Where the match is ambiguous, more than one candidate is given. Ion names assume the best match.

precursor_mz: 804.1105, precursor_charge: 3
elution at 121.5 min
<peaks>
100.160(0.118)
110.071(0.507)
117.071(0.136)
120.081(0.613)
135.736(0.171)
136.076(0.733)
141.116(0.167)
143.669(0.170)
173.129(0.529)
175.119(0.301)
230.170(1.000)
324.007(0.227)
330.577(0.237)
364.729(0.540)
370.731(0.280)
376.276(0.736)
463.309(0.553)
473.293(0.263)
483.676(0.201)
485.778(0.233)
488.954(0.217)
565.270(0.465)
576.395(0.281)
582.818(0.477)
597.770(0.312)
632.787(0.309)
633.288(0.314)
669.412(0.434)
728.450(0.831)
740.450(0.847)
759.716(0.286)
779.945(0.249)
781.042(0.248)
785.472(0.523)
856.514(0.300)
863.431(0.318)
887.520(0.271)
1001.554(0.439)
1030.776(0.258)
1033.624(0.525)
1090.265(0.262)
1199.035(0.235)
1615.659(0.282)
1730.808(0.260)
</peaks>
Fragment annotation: immonium F 120.081; immonium Y 136.076; whole tag 230.170; y5²⁺ 364.729; y1 376.276; y2 463.309; b3 473.293; b5 669.412; y5 728.450; b6 740.450; y6 785.472; y7 856.514; b7 887.520; b8 1001.554
Rank 1: [TMT6plex]-ATAPVAFNYYGVAAGPPASK[TMT6plex] (prob. 99%)
Chemical formula: C107[13C]8H174N24[15N]2O30; Monoisotopic mass: 2409.3098 Da; Mass error: -0.1 ppm; Share of listed intensity explained: 49%; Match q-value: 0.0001; Residues the ladder does not order: A1-A3, P4-V5, Y9-A13, P16-A18

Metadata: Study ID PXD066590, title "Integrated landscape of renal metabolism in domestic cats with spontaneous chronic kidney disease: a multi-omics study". Organism of origin: Felis catus. Sample conditions: material: kidney medulla. The proteins had been digested by trypsin. The mass spectrometer was Orbitrap Fusion Lumos.